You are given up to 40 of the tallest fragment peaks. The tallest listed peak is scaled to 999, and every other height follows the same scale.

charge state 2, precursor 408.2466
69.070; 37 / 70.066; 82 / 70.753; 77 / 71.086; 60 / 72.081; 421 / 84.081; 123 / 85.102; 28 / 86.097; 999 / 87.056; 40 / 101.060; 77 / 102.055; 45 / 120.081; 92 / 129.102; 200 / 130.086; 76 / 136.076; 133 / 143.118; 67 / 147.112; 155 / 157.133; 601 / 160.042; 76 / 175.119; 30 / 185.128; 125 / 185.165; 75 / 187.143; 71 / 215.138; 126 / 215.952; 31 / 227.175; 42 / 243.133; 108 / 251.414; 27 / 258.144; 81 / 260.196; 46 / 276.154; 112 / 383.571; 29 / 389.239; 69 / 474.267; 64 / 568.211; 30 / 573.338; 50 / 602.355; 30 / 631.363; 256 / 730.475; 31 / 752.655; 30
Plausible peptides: {"ALEIIEK": 0.45, "AIEILEK": 0.45}
Mass alone cannot separate the I and L versions.
Observed mass: 814.479 Da
Peaks accounted for for the first candidate: 86.10 (immonium L/I), 157.13 (a2), 631.36 (y5), 129.10 (y1-H2O), 147.11 (y1), 215.14 (int LE-CO), 185.13 (b2), 84.08 (immonium K-NH3), 276.15 (y2), 243.13 (int LE), 258.14 (y2-H2O), 130.09 (y1-NH3), 389.24 (y3), 102.06 (immonium E), 227.18 (int II)

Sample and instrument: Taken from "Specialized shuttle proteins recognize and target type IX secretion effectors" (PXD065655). The analysed material came from Flavobacterium johnsoniae. Experimental condition: strain: CJ1827 (streptomycin-resistant derivative of ATCC 17061); material: cell lysate; medium: Casitone Yeast Extract (CYE); extract: anti-GFP co-immunoprecipitation after DSSO cross-linking. Peptides were generated by digestion with trypsin. Recorded on Q Exactive Plus. The peak lists were processed by MaxQuant, which moves fragments of known charge to their 1+ m/z.